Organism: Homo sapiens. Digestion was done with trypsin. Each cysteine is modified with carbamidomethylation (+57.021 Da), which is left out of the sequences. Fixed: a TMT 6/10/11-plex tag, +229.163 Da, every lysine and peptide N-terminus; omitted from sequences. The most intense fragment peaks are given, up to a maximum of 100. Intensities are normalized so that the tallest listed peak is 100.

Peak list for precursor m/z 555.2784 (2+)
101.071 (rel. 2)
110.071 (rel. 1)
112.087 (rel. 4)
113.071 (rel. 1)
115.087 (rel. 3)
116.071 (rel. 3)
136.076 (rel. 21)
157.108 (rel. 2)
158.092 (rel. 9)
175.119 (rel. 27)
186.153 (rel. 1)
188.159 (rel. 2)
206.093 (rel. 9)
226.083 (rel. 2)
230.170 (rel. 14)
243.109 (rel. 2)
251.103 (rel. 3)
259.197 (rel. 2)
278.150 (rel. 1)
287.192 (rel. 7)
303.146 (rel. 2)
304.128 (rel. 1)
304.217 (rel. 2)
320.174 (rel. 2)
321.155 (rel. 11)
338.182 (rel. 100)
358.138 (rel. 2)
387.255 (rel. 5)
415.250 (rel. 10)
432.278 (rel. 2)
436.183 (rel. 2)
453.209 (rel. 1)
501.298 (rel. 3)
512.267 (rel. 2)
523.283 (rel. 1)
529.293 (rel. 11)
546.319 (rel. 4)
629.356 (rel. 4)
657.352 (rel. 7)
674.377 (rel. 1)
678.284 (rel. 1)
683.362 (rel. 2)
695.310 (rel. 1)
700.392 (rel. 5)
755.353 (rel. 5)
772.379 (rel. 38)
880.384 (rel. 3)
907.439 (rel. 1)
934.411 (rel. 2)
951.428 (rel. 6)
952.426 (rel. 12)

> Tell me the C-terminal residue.
The residue is arginine (R).

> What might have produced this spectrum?
1. GQNQDYR	99%

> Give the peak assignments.
101.071 [Imm-Q]; 112.087 [Imm-R-NH3]; 136.076 [Imm-Y]; 157.108 [y1-H2O]; 158.092 [y1-NH3]; 175.119 [y1]; 230.170 [intact tag]; 243.109 [int(QN)]; 259.197 [a1]; 287.192 [b1]; 320.174 [y2-H2O]; 321.155 [y2-NH3]; 338.182 [y2]; 358.138 [int(NQD)]; 387.255 [a2]; 415.250 [b2]; 436.183 [y3-NH3]; 453.209 [y3]; 501.298 [a3]; 512.267 [b3-NH3]; 529.293 [b3]; 629.356 [a4]; 657.352 [b4]; 678.284 [y5-NH3]; 695.310 [y5]; 755.353 [b5-NH3]; 772.379 [b5]

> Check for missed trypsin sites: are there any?
Zero missed sites.

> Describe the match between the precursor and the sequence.
Calculation gives m/z 555.2805, hence an error of -3.8 ppm.

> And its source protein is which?
Nucleolin (NCL, P19338), residues 468 to 474.

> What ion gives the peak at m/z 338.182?
That's y2 at m/z 338.182, in other words the last 2 residues (YR), charge 1+.